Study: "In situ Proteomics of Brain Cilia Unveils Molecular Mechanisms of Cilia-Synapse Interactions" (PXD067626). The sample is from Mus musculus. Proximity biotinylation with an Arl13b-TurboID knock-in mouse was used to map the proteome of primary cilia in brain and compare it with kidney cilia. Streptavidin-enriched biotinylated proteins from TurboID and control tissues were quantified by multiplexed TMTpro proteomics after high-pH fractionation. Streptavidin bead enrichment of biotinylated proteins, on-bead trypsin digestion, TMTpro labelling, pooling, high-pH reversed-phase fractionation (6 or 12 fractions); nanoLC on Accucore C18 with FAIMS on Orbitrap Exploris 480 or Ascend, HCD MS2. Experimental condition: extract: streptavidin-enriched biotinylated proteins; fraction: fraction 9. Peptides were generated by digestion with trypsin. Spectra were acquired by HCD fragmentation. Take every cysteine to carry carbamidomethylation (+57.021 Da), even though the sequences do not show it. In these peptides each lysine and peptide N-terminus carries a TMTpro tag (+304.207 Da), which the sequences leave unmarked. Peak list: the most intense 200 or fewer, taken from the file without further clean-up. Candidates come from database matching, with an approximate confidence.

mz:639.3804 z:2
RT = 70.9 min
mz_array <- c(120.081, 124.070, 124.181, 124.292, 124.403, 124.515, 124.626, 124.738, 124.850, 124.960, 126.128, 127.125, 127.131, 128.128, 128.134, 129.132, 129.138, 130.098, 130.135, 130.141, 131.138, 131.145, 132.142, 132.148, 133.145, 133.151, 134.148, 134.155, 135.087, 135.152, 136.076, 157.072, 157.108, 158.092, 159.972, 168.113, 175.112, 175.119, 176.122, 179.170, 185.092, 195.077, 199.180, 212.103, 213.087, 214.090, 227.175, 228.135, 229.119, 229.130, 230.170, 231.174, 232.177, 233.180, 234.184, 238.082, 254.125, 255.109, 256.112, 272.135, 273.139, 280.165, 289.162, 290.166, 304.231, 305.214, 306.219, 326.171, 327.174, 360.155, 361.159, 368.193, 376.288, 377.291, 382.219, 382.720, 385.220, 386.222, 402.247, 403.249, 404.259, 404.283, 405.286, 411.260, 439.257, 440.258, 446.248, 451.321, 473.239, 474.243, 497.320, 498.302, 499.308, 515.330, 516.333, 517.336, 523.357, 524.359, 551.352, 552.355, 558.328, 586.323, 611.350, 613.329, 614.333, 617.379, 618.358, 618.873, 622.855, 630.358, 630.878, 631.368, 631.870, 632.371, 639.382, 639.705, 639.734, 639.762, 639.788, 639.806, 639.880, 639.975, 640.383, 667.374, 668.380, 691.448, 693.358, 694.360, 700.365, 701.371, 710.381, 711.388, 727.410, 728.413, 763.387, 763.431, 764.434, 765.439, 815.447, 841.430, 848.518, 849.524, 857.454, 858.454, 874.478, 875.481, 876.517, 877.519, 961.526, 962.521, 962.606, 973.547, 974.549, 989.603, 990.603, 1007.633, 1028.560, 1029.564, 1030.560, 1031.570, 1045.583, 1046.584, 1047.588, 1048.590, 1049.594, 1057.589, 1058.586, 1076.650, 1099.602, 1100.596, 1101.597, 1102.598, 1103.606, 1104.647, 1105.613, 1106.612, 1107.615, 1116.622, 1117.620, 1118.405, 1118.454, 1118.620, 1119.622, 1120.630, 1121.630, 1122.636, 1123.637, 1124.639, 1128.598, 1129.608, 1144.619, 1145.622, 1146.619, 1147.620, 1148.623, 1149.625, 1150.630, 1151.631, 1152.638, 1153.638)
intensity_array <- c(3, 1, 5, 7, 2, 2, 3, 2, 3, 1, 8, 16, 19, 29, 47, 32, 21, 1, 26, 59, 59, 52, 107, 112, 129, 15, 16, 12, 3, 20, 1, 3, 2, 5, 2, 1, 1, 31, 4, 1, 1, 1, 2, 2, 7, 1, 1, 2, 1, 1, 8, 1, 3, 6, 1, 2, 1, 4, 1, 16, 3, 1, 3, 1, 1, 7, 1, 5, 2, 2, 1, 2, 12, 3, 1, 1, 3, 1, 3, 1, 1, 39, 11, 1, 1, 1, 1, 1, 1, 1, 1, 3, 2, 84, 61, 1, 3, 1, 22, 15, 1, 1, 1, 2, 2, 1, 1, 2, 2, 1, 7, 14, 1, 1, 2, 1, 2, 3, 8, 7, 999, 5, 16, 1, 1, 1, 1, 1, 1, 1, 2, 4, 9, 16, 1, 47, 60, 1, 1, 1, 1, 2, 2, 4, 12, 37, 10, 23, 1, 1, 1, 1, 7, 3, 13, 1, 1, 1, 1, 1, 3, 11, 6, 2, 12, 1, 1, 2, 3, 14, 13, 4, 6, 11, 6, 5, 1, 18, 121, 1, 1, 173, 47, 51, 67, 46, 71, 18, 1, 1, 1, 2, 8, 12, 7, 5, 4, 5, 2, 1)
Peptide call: VFPDLLNR (high)
Mods: only the fixed ones; Share of listed intensity explained: 37%; Cleavages seen: 7 of 7; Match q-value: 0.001; Protein match: Melanoma-associated antigen E1 (Magee1, Q6PCZ4); Organism: Mus musculus; Measured neutral mass: 1276.746 Da; Order taken from the database: none
Marked peaks: 120.081 imm(F), 126.128 reporter, 127.125 reporter, 127.131 reporter, 128.128 reporter, 128.134 reporter, 129.132 reporter, 129.138 reporter, 130.135 reporter, 130.141 reporter, 131.138 reporter, 131.145 reporter, 132.142 reporter, 132.148 reporter, 133.145 reporter, 133.151 reporter, 134.148 reporter, 134.155 reporter, 135.152 reporter, 157.108 y1-H2O, 158.092 y1-NH3, 175.119 y1, 176.122 y1 M+1, 272.135 y2-NH3, 273.139 y2-NH3 M+1, 289.162 y2, 290.166 y2 M+1, 305.214 tag ion, 306.219 tag ion M+1, 326.171 int. PDL, 327.174 int. PDL M+1, 360.155 int. FPD, 361.159 int. FPD M+1, 376.288 a1, 377.291 a1 M+1, 385.220 y3-NH3, 386.222 y3-NH3 M+1, 402.247 y3, 403.249 y3 M+1, 404.283 b1, 405.286 b1 M+1, 439.257 int. PDLL, 473.239 int. FPDL, 497.320 y4-H2O, 498.302 y4-NH3, 499.308 y4-NH3 M+1, 515.330 y4, 516.333 y4 M+1, 517.336 y4 M+2, 523.357 a2, 524.359 a2 M+1, 551.352 b2, 552.355 b2 M+1, 613.329 y5-NH3, 630.358 y5, 639.382 precursor 2+, 710.381 y6-NH3, 727.410 y6, 763.431 b4, 848.518 a5, 857.454 y7-NH3, 874.478 y7, 876.517 b5, 989.603 b6